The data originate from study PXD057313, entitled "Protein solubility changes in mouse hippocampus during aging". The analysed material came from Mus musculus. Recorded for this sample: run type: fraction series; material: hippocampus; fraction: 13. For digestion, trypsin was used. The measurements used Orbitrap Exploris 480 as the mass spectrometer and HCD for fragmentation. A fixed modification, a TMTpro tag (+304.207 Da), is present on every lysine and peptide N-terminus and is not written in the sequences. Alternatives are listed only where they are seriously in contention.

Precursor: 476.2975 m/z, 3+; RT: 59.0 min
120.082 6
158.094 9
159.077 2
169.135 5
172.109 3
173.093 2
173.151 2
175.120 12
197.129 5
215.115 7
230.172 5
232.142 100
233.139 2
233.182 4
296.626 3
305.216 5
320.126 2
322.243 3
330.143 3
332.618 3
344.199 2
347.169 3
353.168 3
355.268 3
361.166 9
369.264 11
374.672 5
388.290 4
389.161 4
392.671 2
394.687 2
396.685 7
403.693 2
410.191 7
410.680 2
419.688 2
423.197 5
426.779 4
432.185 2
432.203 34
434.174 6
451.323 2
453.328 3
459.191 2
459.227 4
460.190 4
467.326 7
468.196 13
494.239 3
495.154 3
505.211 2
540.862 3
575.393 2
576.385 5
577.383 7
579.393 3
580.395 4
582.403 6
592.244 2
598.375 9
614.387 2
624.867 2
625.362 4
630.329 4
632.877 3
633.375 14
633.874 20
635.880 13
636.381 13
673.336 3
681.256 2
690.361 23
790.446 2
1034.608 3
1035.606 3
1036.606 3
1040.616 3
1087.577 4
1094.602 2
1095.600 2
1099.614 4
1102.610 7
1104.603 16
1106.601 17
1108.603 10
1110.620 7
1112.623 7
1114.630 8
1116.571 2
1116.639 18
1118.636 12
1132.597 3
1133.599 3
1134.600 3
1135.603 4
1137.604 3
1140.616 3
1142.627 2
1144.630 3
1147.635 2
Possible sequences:
- KPVFDGR, highly likely, 95%
Modifications: only the fixed ones
Formula: C53[13C]14H109N13[15N]4O16
Theoretical neutral mass: 1425.8589 Da
Mass error: +8.2 ppm
Share of listed intensity explained: 33%
Bond coverage: 5 of 6
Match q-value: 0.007
From protein: Protein argonaute-2 (Ago2, Q8CJG0)
Position in protein: 92-98
Precursor neutral mass: 1425.871 Da
Stretches of unproven order: P2-V3
Matched peaks: 120.082 -> F immonium, 158.094 -> y1-NH3, 175.120 -> y1, 215.115 -> y2-NH3, 232.142 -> y2, 305.216 -> tag ion, 320.126 -> int(FDG), 330.143 -> y3-NH3, 344.199 -> int(PVF), 347.169 -> y3, 369.264 -> b1^2+, 459.227 -> int(PVFD), 467.326 -> b3^2+, 494.239 -> y4, 540.862 -> b4^2+, 598.375 -> b5^2+, 673.336 -> y6-NH3, 690.361 -> y6